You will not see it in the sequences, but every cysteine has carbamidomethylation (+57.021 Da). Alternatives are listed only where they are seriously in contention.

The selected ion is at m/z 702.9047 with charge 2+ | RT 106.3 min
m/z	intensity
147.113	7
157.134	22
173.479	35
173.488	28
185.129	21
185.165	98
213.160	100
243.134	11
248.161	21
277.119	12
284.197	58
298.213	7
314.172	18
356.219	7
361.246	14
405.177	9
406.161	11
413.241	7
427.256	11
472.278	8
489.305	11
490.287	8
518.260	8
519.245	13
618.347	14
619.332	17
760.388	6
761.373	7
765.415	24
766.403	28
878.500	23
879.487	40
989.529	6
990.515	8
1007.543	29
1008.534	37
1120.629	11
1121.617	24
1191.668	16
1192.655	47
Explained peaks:
213.160,b2
185.165,a2
284.197,b3
1192.655,y10
879.487,y7
1121.617,y9
157.134,internal IA-CO
185.129,internal IA
314.172,internal IAE
427.256,internal IAEL
243.134,internal EL
413.241,b4
147.113,y1
Suggested sequence: VIAELQGMFIRK (prob. 0.40) / VIEALQGMFIRK (prob. 0.35)
Measured neutral mass: 1403.795 Da

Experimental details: The sample under study is from Homo sapiens. Conditions of this sample: strain: HEK293 (PKR suppressed); material: cells; time: 48 h after transfection; extract: GFP-Trap pull-down, tryptic digest. Protease: trypsin. MS/MS acquired on Orbitrap Fusion.